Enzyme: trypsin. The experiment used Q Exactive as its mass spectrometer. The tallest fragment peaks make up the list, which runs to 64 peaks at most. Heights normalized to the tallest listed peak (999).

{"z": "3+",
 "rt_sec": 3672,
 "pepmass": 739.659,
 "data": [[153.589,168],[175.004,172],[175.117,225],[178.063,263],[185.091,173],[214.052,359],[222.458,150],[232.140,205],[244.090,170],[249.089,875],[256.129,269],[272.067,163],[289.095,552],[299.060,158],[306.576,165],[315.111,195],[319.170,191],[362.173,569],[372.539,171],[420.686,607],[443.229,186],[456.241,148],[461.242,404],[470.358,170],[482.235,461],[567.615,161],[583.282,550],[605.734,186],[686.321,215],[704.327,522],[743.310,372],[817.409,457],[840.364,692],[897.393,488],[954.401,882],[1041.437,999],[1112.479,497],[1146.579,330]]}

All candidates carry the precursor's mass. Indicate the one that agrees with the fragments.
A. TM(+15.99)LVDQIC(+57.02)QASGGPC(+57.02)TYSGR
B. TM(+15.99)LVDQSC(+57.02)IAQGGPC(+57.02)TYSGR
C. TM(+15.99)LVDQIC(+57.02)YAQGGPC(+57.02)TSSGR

Option A: TM(+15.99)LVDQIC(+57.02)QASGGPC(+57.02)TYSGR. The matched b and y ions number 17 for A, 14 for B and 8 for C.

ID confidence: 99%
Identified fragments: y1 at 175.117; b2-CH4SO at 185.091; y2 at 232.140; int. DQ at 244.090; b2 at 249.089; int. C(+57.02)Q at 289.095; int. GPC(+57.02) at 315.111; y3 at 319.170; b3 at 362.173; y7++ at 420.686; b4-H2O at 443.229; int. LVDQ at 456.241; b4 at 461.242; y4 at 482.235; y5 at 583.282; b6-H2O at 686.321; b6 at 704.327; y6 at 743.310; b7 at 817.409; y7 at 840.364; y8 at 897.393; y9 at 954.401; y10 at 1041.437; y11 at 1112.479